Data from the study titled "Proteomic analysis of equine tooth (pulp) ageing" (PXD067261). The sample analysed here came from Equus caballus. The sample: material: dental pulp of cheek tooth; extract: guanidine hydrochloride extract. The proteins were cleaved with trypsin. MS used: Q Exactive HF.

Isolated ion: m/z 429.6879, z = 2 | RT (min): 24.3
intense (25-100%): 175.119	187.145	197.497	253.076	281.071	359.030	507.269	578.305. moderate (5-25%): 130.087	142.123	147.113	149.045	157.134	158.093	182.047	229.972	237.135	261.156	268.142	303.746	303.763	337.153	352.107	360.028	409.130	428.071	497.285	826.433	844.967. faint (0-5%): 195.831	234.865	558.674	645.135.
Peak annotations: 158.093: y_1-NH3, 175.119: y_1, 253.076: a_2, 281.071: b_2, 352.107: b_3, 409.130: b_4, 507.269: y_4, 578.305: y_5
Candidate: C[Pyro-carbamidomethyl]HAGFQR 60%
Observed mass: 857.361 Da